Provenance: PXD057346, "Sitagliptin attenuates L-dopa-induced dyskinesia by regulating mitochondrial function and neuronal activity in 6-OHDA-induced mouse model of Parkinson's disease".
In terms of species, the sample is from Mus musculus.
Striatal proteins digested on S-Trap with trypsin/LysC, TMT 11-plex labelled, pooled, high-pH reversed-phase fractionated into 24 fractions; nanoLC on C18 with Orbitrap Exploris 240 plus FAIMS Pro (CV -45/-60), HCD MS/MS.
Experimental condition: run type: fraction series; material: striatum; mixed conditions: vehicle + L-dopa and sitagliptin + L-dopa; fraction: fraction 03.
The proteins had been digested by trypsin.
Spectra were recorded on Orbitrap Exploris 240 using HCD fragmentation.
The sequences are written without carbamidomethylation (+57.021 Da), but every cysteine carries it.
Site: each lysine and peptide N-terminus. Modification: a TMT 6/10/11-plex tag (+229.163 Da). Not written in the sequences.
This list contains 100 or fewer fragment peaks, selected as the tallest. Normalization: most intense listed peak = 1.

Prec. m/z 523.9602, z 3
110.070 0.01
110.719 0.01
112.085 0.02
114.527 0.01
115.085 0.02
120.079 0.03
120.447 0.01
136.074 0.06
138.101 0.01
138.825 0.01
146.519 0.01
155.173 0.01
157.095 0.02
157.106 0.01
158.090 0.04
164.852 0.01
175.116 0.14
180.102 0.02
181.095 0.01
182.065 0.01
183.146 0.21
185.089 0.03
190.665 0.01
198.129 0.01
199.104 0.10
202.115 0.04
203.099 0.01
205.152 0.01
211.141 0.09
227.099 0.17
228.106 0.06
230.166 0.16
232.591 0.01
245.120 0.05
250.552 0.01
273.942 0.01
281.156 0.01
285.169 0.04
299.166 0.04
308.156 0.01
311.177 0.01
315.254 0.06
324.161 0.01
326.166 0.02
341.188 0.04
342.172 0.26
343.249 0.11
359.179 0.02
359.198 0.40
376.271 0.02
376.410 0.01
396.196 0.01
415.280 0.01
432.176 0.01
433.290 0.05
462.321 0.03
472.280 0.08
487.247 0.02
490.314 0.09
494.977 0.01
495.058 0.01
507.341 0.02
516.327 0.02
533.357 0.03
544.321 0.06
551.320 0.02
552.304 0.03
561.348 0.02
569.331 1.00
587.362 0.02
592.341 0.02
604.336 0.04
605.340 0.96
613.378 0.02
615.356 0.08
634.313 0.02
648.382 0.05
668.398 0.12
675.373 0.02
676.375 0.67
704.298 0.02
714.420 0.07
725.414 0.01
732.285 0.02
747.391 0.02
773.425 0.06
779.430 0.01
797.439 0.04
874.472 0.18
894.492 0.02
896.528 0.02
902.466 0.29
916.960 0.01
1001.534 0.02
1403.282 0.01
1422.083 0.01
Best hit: LFDAPEVPLPSR (confidence 0.99)
Modified residues: only the fixed ones; Calculated mass: 1568.8765 Da; Species: Mus musculus; Measured neutral mass: 1568.859 Da
Peak labels: 112.085 is imm R-NH3, 120.079 is imm F, 157.095 is int. PS-CO, 157.106 is y1-H2O, 158.090 is y1-NH3, 175.116 is y1, 180.102 is y3++, 183.146 is int. PL-CO, 185.089 is int. PS, 199.104 is int. PE-CO, 211.141 is int. PL, 227.099 is int. PE, 230.166 is whole tag, 245.120 is y2-NH3, 285.169 is y5++, 308.156 is int. PEV-H2O, 315.254 is a1, 326.166 is int. PEV, 341.188 is y3-H2O, 342.172 is y3-NH3, 343.249 is b1, 359.198 is y3, 462.321 is a2, 472.280 is y4, 490.314 is b2, 551.320 is y5-H2O, 552.304 is y5-NH3, 569.331 is y5, 605.340 is b3, 648.382 is a4, 668.398 is y6, 676.375 is b4, 773.425 is b5, 779.430 is y7-H2O, 797.439 is y7, 874.472 is a6, 894.492 is y8, 902.466 is b6, 1001.534 is b7